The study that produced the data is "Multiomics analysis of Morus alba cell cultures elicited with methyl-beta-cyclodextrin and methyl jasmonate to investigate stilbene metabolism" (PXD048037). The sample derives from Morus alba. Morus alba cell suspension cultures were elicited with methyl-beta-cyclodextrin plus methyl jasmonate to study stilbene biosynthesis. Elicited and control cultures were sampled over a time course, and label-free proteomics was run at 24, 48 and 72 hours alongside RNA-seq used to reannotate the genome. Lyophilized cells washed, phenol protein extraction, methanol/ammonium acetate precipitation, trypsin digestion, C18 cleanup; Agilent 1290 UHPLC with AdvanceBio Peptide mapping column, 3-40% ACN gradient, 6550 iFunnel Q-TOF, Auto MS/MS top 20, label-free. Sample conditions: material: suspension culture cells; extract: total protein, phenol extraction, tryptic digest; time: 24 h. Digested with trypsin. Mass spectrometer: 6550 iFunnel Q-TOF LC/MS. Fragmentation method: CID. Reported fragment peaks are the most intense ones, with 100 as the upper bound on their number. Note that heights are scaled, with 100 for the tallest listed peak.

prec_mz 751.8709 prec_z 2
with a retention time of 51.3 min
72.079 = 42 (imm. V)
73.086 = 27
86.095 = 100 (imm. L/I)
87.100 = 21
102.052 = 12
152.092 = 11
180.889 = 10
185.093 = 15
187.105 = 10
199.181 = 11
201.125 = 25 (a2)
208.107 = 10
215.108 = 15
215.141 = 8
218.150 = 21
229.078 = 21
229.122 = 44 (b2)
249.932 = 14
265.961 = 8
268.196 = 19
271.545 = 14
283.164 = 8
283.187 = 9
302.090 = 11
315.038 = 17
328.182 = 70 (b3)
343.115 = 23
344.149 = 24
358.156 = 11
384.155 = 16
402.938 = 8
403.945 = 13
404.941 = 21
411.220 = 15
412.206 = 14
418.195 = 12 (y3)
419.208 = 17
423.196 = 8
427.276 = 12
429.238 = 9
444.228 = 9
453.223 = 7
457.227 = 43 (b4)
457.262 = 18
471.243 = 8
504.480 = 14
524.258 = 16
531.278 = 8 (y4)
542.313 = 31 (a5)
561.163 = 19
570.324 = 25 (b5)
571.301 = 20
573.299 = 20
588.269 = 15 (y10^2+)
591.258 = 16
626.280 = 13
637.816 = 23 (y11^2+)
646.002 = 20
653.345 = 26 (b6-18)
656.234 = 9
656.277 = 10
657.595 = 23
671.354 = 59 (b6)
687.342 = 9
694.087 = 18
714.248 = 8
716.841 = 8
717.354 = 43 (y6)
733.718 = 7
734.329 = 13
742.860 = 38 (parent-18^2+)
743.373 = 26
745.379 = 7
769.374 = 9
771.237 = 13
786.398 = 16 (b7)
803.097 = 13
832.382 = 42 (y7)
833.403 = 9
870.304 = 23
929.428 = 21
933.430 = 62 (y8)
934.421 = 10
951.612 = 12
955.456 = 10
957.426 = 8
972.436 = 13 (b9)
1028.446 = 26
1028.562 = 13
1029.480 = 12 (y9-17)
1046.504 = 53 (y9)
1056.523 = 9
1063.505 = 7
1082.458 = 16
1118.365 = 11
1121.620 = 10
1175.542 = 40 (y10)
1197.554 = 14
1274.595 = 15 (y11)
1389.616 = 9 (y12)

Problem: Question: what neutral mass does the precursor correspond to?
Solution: It is 1501.727 Da, since (m/z − 1.00728) × 2 gives that value.

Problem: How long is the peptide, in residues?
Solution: A total of 13 residues.

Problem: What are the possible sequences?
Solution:
* IDVELTDGELENR (almost certain)

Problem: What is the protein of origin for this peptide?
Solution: dihydroxy-acid dehydratase (L484_017928, W9R9B5, Morus notabilis), residues 560 to 572.

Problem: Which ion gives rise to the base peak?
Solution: Ion: imm. L/I. m/z: 86.095. Corresponds to the immonium ion of leucine or isoleucine.

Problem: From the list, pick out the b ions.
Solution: b2, b3, b4, b5, b6, b7 and b9.